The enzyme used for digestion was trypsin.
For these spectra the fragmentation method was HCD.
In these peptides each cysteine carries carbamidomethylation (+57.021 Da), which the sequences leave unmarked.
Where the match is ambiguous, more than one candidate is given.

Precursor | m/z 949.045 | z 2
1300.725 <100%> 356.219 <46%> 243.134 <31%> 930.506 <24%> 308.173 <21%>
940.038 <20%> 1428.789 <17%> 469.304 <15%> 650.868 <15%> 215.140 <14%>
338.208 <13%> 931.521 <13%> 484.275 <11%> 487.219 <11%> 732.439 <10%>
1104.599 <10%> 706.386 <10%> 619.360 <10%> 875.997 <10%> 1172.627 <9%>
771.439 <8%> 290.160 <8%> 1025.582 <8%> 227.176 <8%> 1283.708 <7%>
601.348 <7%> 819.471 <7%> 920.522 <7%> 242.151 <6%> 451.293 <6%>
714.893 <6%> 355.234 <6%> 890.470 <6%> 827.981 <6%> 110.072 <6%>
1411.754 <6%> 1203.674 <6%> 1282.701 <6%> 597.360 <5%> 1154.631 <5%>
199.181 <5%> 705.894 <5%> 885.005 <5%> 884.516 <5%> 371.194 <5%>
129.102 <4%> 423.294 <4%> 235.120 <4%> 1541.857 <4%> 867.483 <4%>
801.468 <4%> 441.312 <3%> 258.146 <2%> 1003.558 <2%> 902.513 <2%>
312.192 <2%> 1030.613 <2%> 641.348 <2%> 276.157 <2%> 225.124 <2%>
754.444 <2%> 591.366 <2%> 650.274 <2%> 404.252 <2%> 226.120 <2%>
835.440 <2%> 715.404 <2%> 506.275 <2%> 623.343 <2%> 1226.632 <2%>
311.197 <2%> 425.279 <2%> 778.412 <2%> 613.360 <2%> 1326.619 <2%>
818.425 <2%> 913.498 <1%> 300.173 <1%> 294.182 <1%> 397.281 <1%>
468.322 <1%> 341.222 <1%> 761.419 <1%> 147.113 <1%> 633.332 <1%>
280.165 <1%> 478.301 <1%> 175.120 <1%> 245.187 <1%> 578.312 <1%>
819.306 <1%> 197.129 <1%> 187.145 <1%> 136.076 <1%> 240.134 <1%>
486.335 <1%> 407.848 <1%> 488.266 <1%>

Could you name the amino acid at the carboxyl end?
Lysine, symbol K.

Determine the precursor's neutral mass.
It comes to 1896.075 Da, via (m/z − 1.00728) × 2.

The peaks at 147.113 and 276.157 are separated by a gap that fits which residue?
The step is 129.044; glutamate (E) has residue mass 129.043 and matches it.

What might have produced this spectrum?
ELLLQPVTISRNEKEK - very high

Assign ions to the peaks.
m/z 147.113: y1
m/z 276.157: y2
m/z 404.252: y3
m/z 890.470: y7
m/z 1003.558: y8
m/z 1104.599: y9
m/z 1203.674: y10
m/z 1300.725: y11
m/z 650.868: y11^2+
m/z 1428.789: y12
m/z 714.893: y12^2+
m/z 1541.857: y13
m/z 771.439: y13^2+
m/z 827.981: y14^2+
m/z 884.516: y15^2+
m/z 243.134: b2
m/z 356.219: b3
m/z 469.304: b4
m/z 597.360: b5
m/z 875.997: b15^2+
m/z 129.102: y1-H2O
m/z 258.146: y2-H2O
m/z 1282.701: y11-H2O
m/z 1283.708: y11-NH3
m/z 1411.754: y12-NH3
m/z 705.894: y12-H2O^2+
m/z 706.386: y12-NH3^2+
m/z 819.471: y14-NH3^2+
m/z 225.124: b2-H2O
m/z 338.208: b3-H2O
m/z 451.293: b4-H2O
m/z 867.483: b15-NH3^2+
m/z 215.140: a2
m/z 441.312: a4
m/z 940.038: parent-H2O^2+
m/z 197.129: internal-PV
m/z 199.181: internal-LL-CO
m/z 226.120: internal-QP
m/z 227.176: internal-LL
m/z 242.151: internal-LQ
m/z 355.234: internal-LLQ
m/z 468.322: internal-LLLQ

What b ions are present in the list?
b2, b3, b4, b5 and b15.

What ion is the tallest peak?
Peak m/z 1300.725 -> y11: the last 11 residues (PVTISRNEKEK), charge 1+.

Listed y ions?
y1, y2, y3, y7, y8, y9, y10, y11, y12, y13, y14 and y15.

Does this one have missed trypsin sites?
Missed sites: 2, after R11 and K14.